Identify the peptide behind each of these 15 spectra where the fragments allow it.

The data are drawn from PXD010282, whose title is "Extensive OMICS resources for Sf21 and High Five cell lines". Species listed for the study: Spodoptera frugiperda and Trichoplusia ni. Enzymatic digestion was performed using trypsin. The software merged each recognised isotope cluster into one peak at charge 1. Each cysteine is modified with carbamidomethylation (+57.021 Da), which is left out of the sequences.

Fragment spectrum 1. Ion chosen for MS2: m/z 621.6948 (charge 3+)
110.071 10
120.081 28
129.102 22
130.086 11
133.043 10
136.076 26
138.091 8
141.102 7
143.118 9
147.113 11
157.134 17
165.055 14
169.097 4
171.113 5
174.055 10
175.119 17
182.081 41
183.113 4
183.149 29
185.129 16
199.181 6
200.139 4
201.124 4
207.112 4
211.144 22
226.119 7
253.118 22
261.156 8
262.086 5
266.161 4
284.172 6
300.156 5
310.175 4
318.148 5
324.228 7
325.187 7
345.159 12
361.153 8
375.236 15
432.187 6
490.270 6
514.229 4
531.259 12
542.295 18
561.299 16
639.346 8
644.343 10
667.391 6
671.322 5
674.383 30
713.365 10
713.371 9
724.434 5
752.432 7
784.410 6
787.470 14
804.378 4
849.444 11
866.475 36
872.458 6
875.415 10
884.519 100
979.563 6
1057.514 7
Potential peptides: no reliable match

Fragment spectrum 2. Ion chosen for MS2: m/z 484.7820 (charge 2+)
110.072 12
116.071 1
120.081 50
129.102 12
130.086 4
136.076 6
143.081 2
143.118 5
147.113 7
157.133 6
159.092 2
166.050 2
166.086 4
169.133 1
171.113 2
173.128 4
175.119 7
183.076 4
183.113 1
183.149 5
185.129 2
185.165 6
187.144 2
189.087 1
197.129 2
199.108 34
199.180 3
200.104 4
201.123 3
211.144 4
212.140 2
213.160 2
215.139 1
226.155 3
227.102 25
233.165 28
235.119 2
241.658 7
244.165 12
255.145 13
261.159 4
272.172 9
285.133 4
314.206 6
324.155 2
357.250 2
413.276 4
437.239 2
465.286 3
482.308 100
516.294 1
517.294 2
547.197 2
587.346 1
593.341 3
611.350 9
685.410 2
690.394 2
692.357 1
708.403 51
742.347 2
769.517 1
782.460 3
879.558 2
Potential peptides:
1. LFPEPLPR: 0.85
2. none of these: 0.15
Chemical formula: C47H73N11O11; Calculated monoisotopic mass: 967.5491 Da; Mass error: +0.4 ppm; Share of listed intensity explained: 70%; Backbone bonds with an ion: 5 of 7
Annotated peaks:
110.072 12 unknown
116.071 1 unknown
120.081 50 imm. F
129.102 12 unknown
130.086 4 unknown
136.076 6 unknown
143.081 2 unknown
143.118 5 unknown
147.113 7 unknown
157.133 6 unknown
159.092 2 unknown
166.050 2 unknown
166.086 4 unknown
169.133 1 unknown
171.113 2 unknown
173.128 4 unknown
175.119 7 y1+
183.076 4 unknown
183.113 1 unknown
183.149 5 internal PL-CO
185.129 2 unknown
185.165 6 unknown
187.144 2 unknown
189.087 1 unknown
197.129 2 unknown
199.108 34 internal PE-CO
199.180 3 unknown
200.104 4 unknown
201.123 3 unknown
211.144 4 internal PL
212.140 2 unknown
213.160 2 unknown
215.139 1 unknown
226.155 3 unknown
227.102 25 internal PE
233.165 28 a2+
235.119 2 unknown
241.658 7 y4++
244.165 12 unknown
255.145 13 y2-NH3+
261.159 4 b2+
272.172 9 y2+
285.133 4 unknown
314.206 6 unknown
324.155 2 internal PEP
357.250 2 unknown
413.276 4 unknown
437.239 2 internal PEPL
465.286 3 y4-NH3+
482.308 100 y4+
516.294 1 unknown
517.294 2 unknown
547.197 2 unknown
587.346 1 unknown
593.341 3 y5-H2O+
611.350 9 y5+
685.410 2 unknown
690.394 2 y6-H2O+
692.357 1 unknown
708.403 51 y6+
742.347 2 unknown
769.517 1 unknown
782.460 3 unknown
879.558 2 unknown

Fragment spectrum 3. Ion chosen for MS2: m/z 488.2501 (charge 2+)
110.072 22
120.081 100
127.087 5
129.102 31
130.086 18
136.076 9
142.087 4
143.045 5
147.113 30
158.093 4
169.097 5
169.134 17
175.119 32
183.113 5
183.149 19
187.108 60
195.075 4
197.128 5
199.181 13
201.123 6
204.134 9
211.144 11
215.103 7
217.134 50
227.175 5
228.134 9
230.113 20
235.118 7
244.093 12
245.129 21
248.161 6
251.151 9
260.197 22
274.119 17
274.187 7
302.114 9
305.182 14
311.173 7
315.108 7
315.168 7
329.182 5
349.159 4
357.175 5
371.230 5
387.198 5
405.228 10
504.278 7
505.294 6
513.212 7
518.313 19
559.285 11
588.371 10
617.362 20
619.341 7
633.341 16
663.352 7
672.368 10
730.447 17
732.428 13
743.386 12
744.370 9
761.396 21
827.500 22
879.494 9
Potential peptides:
1. DVQDLMVR: 0.95
Chemical formula: C40H70N12O14S; Calculated monoisotopic mass: 974.4855 Da; Mass error: +0.1 ppm; Share of listed intensity explained: 23%; Backbone bonds with an ion: 6 of 7
Annotated peaks:
110.072 22 unknown
120.081 100 unknown
127.087 5 unknown
129.102 31 unknown
130.086 18 unknown
136.076 9 unknown
142.087 4 unknown
143.045 5 unknown
147.113 30 unknown
158.093 4 y1-NH3+
169.097 5 unknown
169.134 17 unknown
175.119 32 y1+
183.113 5 unknown
183.149 19 unknown
187.108 60 a2+
195.075 4 unknown
197.128 5 unknown
199.181 13 unknown
201.123 6 unknown
204.134 9 unknown
211.144 11 unknown
215.103 7 b2+
217.134 50 unknown
227.175 5 unknown
228.134 9 unknown
230.113 20 unknown
235.118 7 unknown
244.093 12 unknown
245.129 21 unknown
248.161 6 unknown
251.151 9 unknown
260.197 22 unknown
274.119 17 unknown
274.187 7 y2+
302.114 9 unknown
305.182 14 unknown
311.173 7 unknown
315.108 7 unknown
315.168 7 a3+
329.182 5 unknown
349.159 4 unknown
357.175 5 internal QDL
371.230 5 unknown
387.198 5 unknown
405.228 10 y3+
504.278 7 unknown
505.294 6 unknown
513.212 7 unknown
518.313 19 y4+
559.285 11 unknown
588.371 10 unknown
617.362 20 unknown
619.341 7 unknown
633.341 16 y5+
663.352 7 unknown
672.368 10 unknown
730.447 17 unknown
732.428 13 unknown
743.386 12 y6-H2O+
744.370 9 y6-NH3+
761.396 21 y6+
827.500 22 unknown
879.494 9 unknown

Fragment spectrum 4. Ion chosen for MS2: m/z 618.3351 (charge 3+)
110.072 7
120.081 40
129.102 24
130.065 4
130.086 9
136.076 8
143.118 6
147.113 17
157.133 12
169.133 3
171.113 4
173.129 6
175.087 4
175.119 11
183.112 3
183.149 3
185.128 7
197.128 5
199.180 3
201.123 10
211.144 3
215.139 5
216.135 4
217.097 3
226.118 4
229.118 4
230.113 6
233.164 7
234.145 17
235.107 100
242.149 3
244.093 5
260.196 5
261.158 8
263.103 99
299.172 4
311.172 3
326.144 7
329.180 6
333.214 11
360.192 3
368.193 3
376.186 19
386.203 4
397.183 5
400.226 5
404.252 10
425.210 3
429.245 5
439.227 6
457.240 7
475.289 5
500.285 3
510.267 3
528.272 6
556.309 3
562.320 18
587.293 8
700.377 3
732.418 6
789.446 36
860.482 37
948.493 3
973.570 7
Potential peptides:
1. KEAGAGEVHIRVVASSDK: 0.60
2. none of these: 0.40
Annotated peaks:
110.072 7 imm. H
120.081 40 unknown
129.102 24 y1-H2O+
130.065 4 unknown
130.086 9 y1-NH3+
136.076 8 unknown
143.118 6 unknown
147.113 17 y1+
157.133 12 unknown
169.133 3 unknown
171.113 4 unknown
173.129 6 unknown
175.087 4 y3++
175.119 11 unknown
183.112 3 unknown
183.149 3 unknown
185.128 7 unknown
197.128 5 unknown
199.180 3 unknown
201.123 10 unknown
211.144 3 unknown
215.139 5 unknown
216.135 4 unknown
217.097 3 unknown
226.118 4 unknown
229.118 4 unknown
230.113 6 unknown
233.164 7 unknown
234.145 17 unknown
235.107 100 unknown
242.149 3 unknown
244.093 5 unknown
260.196 5 unknown
261.158 8 unknown
263.103 99 unknown
299.172 4 unknown
311.172 3 b3-H2O+
326.144 7 unknown
329.180 6 b3+
333.214 11 unknown
360.192 3 unknown
368.193 3 b4-H2O+
376.186 19 unknown
386.203 4 b4+
397.183 5 unknown
400.226 5 unknown
404.252 10 unknown
425.210 3 unknown
429.245 5 a5+
439.227 6 b5-H2O+
457.240 7 b5+
475.289 5 unknown
500.285 3 unknown
510.267 3 unknown
528.272 6 unknown
556.309 3 y10++
562.320 18 unknown
587.293 8 unknown
700.377 3 unknown
732.418 6 unknown
789.446 36 unknown
860.482 37 unknown
948.493 3 unknown
973.570 7 unknown

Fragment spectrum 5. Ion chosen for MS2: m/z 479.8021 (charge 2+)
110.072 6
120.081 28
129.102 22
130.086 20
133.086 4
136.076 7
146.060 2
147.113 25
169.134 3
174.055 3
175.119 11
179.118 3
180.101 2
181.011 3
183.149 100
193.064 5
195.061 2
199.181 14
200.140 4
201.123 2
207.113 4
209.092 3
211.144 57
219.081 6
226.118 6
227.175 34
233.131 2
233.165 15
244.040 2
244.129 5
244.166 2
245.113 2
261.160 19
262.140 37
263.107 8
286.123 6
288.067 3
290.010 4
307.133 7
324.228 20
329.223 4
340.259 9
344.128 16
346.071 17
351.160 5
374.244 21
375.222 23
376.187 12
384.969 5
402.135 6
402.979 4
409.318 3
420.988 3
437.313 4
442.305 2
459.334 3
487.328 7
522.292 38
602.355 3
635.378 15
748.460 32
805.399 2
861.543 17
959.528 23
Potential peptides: no reliable match

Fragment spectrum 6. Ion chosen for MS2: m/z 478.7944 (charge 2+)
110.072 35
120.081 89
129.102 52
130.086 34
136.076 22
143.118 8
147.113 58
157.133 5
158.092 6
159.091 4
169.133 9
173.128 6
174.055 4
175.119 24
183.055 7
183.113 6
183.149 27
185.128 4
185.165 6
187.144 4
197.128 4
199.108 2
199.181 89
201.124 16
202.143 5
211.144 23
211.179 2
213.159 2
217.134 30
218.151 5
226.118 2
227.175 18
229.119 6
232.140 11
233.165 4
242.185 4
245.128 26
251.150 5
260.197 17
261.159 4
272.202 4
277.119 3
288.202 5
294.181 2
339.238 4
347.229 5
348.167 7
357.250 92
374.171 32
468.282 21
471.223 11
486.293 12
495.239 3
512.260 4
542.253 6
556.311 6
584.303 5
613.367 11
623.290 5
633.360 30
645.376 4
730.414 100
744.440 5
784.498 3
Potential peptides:
1. LLPFEPLK: 0.50
2. ILPFEPLK: 0.45
Leucine and isoleucine cannot be told apart here.
Annotated peaks, taking the likeliest candidate:
110.072 35 unknown
120.081 89 imm. F
129.102 52 y1-H2O+
130.086 34 y1-NH3+
136.076 22 unknown
143.118 8 unknown
147.113 58 y1+
157.133 5 unknown
158.092 6 unknown
159.091 4 unknown
169.133 9 unknown
173.128 6 unknown
174.055 4 unknown
175.119 24 unknown
183.055 7 unknown
183.113 6 unknown
183.149 27 internal LP-CO
185.128 4 unknown
185.165 6 unknown
187.144 4 unknown
197.128 4 unknown
199.108 2 unknown
199.181 89 a2+
201.124 16 unknown
202.143 5 unknown
211.144 23 internal LP
211.179 2 unknown
213.159 2 unknown
217.134 30 internal PF-CO
218.151 5 unknown
226.118 2 unknown
227.175 18 b2+
229.119 6 unknown
232.140 11 unknown
233.165 4 unknown
242.185 4 y2-H2O+
245.128 26 internal PF
251.150 5 unknown
260.197 17 y2+
261.159 4 unknown
272.202 4 unknown
277.119 3 internal FE
288.202 5 unknown
294.181 2 unknown
339.238 4 y3-H2O+
347.229 5 unknown
348.167 7 unknown
357.250 92 y3+
374.171 32 internal PFE
468.282 21 y4-H2O+
471.223 11 internal PFEP
486.293 12 y4+
495.239 3 unknown
512.260 4 unknown
542.253 6 unknown
556.311 6 unknown
584.303 5 unknown
613.367 11 unknown
623.290 5 unknown
633.360 30 y5+
645.376 4 unknown
730.414 100 y6+
744.440 5 unknown
784.498 3 unknown

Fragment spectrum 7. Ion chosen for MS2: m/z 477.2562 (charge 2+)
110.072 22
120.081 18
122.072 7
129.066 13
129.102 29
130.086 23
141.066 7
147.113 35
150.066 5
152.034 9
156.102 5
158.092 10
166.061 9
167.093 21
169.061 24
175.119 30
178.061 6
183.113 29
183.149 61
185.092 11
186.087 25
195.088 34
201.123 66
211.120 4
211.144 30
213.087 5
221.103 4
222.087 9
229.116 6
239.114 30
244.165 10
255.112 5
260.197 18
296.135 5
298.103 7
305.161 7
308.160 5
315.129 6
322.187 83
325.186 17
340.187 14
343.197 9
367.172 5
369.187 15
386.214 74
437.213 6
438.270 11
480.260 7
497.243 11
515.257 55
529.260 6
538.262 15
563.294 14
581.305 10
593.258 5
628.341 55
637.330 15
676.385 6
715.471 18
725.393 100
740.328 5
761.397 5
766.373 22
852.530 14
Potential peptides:
1. EVPLEPNR: 0.90
Chemical formula: C41H68N12O14; Calculated monoisotopic mass: 952.4978 Da; Mass error: +0.1 ppm; Share of listed intensity explained: 35%; Backbone bonds with an ion: 5 of 7
Annotated peaks:
110.072 22 unknown
120.081 18 unknown
122.072 7 unknown
129.066 13 unknown
129.102 29 unknown
130.086 23 unknown
141.066 7 unknown
147.113 35 unknown
150.066 5 unknown
152.034 9 unknown
156.102 5 unknown
158.092 10 y1-NH3+
166.061 9 unknown
167.093 21 unknown
169.061 24 unknown
175.119 30 y1+
178.061 6 unknown
183.113 29 unknown
183.149 61 unknown
185.092 11 unknown
186.087 25 unknown
195.088 34 unknown
201.123 66 a2+
211.120 4 unknown
211.144 30 unknown
213.087 5 unknown
221.103 4 unknown
222.087 9 unknown
229.116 6 b2+
239.114 30 unknown
244.165 10 unknown
255.112 5 unknown
260.197 18 unknown
296.135 5 unknown
298.103 7 unknown
305.161 7 unknown
308.160 5 b3-H2O+
315.129 6 unknown
322.187 83 unknown
325.186 17 unknown
340.187 14 internal PLE
343.197 9 unknown
367.172 5 unknown
369.187 15 y3-NH3+
386.214 74 y3+
437.213 6 unknown
438.270 11 unknown
480.260 7 unknown
497.243 11 y4-H2O+
515.257 55 y4+
529.260 6 unknown
538.262 15 unknown
563.294 14 unknown
581.305 10 unknown
593.258 5 unknown
628.341 55 y5+
637.330 15 unknown
676.385 6 unknown
715.471 18 unknown
725.393 100 y6+
740.328 5 unknown
761.397 5 unknown
766.373 22 unknown
852.530 14 unknown

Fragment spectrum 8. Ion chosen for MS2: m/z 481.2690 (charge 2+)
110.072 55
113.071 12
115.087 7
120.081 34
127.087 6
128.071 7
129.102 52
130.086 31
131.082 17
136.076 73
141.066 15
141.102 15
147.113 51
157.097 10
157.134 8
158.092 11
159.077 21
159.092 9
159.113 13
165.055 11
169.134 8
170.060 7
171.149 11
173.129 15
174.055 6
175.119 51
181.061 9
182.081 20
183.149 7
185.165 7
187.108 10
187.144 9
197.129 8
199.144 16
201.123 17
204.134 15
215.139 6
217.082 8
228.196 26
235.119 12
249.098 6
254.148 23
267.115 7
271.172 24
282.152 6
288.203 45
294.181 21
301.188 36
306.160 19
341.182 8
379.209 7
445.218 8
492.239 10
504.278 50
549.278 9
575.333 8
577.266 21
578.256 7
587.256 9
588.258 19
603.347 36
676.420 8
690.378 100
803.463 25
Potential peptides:
1. GTLSVSEIR: 0.98
Chemical formula: C40H72N12O15; Calculated monoisotopic mass: 960.5240 Da; Mass error: -0.6 ppm; Share of listed intensity explained: 32%; Backbone bonds with an ion: 6 of 8
Annotated peaks:
110.072 55 unknown
113.071 12 unknown
115.087 7 unknown
120.081 34 unknown
127.087 6 unknown
128.071 7 unknown
129.102 52 unknown
130.086 31 unknown
131.082 17 a2+
136.076 73 unknown
141.066 15 b2-H2O+
141.102 15 unknown
147.113 51 unknown
157.097 10 unknown
157.134 8 unknown
158.092 11 y1-NH3+
159.077 21 b2+
159.092 9 unknown
159.113 13 unknown
165.055 11 unknown
169.134 8 unknown
170.060 7 unknown
171.149 11 unknown
173.129 15 unknown
174.055 6 unknown
175.119 51 y1+
181.061 9 unknown
182.081 20 unknown
183.149 7 unknown
185.165 7 unknown
187.108 10 unknown
187.144 9 unknown
197.129 8 unknown
199.144 16 unknown
201.123 17 unknown
204.134 15 unknown
215.139 6 unknown
217.082 8 unknown
228.196 26 unknown
235.119 12 unknown
249.098 6 unknown
254.148 23 b3-H2O+
267.115 7 unknown
271.172 24 unknown
282.152 6 unknown
288.203 45 y2+
294.181 21 unknown
301.188 36 unknown
306.160 19 unknown
341.182 8 b4-H2O+
379.209 7 unknown
445.218 8 unknown
492.239 10 unknown
504.278 50 y4+
549.278 9 unknown
575.333 8 unknown
577.266 21 unknown
578.256 7 unknown
587.256 9 unknown
588.258 19 unknown
603.347 36 y5+
676.420 8 unknown
690.378 100 y6+
803.463 25 y7+

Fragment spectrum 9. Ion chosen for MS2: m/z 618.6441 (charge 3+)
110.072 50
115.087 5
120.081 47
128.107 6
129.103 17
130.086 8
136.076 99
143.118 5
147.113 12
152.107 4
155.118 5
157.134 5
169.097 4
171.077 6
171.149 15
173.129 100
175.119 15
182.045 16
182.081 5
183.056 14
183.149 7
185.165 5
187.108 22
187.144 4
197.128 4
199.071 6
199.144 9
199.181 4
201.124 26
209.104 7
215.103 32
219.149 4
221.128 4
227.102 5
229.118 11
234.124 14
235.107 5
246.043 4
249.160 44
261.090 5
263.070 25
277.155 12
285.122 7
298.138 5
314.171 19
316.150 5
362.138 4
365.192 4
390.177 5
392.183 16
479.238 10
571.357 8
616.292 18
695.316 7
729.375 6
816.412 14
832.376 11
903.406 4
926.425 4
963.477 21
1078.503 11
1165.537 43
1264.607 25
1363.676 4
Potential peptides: unknown

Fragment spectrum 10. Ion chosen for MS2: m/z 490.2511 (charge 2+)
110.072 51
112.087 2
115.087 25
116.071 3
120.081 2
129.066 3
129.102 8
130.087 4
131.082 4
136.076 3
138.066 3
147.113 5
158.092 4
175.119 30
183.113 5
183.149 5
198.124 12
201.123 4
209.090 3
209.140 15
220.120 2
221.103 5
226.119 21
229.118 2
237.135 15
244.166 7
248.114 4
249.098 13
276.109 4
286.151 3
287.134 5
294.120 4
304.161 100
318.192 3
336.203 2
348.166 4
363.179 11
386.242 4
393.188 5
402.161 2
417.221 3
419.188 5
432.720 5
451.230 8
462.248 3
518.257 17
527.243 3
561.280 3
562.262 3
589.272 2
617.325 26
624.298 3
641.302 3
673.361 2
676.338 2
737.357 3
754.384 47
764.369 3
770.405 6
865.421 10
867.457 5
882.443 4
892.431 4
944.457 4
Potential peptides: no confident match

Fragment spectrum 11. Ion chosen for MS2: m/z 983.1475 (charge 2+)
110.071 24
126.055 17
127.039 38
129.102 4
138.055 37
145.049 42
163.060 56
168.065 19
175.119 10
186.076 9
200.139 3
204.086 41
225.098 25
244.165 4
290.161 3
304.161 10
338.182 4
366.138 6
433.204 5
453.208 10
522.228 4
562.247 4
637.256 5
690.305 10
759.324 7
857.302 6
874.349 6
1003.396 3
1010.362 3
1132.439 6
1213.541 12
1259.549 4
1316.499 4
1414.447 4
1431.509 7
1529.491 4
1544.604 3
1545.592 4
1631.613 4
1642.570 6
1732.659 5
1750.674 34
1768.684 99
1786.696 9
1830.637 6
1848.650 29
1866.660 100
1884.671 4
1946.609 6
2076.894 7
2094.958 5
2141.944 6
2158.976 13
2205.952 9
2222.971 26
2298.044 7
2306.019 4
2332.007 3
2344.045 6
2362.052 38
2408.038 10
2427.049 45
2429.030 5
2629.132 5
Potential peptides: unidentified

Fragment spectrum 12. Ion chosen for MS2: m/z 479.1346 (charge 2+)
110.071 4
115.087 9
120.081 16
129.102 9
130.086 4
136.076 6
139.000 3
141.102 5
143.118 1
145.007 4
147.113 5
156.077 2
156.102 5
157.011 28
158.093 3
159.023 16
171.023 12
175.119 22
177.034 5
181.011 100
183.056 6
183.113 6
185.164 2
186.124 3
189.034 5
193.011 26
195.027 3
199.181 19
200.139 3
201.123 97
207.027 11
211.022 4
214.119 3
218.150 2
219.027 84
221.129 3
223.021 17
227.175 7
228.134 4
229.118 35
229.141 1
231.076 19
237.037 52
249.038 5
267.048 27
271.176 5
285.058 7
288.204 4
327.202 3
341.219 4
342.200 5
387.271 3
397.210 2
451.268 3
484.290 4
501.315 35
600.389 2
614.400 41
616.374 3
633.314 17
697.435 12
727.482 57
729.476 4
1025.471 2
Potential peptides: no confident match

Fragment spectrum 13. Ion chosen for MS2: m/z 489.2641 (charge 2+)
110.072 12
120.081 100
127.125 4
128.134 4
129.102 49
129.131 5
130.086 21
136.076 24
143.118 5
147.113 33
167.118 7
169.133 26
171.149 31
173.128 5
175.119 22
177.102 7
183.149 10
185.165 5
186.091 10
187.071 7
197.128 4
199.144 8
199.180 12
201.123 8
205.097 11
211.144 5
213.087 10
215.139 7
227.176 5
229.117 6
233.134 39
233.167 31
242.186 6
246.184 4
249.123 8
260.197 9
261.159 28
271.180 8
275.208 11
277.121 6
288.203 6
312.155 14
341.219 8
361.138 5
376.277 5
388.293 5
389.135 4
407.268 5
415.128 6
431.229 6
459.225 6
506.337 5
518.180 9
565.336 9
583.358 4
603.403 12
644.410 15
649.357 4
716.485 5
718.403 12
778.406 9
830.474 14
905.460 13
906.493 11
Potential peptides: unassigned

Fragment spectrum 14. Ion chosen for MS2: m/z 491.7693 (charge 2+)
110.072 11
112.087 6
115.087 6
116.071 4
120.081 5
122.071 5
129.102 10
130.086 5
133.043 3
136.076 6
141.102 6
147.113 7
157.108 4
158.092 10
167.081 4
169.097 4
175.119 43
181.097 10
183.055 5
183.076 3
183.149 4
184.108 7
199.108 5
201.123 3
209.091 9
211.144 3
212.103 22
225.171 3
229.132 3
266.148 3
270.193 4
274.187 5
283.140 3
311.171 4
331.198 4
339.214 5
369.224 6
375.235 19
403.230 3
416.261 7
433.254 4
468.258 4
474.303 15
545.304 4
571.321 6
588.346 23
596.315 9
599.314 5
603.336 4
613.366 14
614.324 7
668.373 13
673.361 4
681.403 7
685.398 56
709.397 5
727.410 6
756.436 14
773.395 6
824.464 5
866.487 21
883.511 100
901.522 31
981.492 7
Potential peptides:
1. EPAPNVTVR: 0.99
Chemical formula: C42H71N13O14; Calculated monoisotopic mass: 981.5243 Da; Mass error: -0.3 ppm; Share of listed intensity explained: 37%; Backbone bonds with an ion: 7 of 8
Annotated peaks:
110.072 11 unknown
112.087 6 imm. R-NH3
115.087 6 unknown
116.071 4 unknown
120.081 5 unknown
122.071 5 unknown
129.102 10 unknown
130.086 5 unknown
133.043 3 unknown
136.076 6 unknown
141.102 6 unknown
147.113 7 unknown
157.108 4 y1-H2O+
158.092 10 y1-NH3+
167.081 4 unknown
169.097 4 unknown
175.119 43 y1+
181.097 10 unknown
183.055 5 unknown
183.076 3 unknown
183.149 4 unknown
184.108 7 unknown
199.108 5 a2+
201.123 3 unknown
209.091 9 b2-H2O+
211.144 3 unknown
212.103 22 unknown
225.171 3 unknown
229.132 3 unknown
266.148 3 internal PAP
270.193 4 unknown
274.187 5 y2+
283.140 3 internal APN
311.171 4 internal PNV
331.198 4 unknown
339.214 5 unknown
369.224 6 unknown
375.235 19 y3+
403.230 3 unknown
416.261 7 unknown
433.254 4 unknown
468.258 4 unknown
474.303 15 y4+
545.304 4 unknown
571.321 6 y5-NH3+
588.346 23 y5+
596.315 9 unknown
599.314 5 unknown
603.336 4 unknown
613.366 14 unknown
614.324 7 unknown
668.373 13 y6-NH3+
673.361 4 unknown
681.403 7 unknown
685.398 56 y6+
709.397 5 unknown
727.410 6 unknown
756.436 14 y7+
773.395 6 unknown
824.464 5 unknown
866.487 21 unknown
883.511 100 unknown
901.522 31 unknown
981.492 7 unknown

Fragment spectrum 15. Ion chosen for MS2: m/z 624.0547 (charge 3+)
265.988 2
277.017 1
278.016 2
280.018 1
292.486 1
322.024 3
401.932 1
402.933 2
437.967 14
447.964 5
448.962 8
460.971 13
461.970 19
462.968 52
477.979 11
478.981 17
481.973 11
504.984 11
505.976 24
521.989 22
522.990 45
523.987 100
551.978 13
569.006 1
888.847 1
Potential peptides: unknown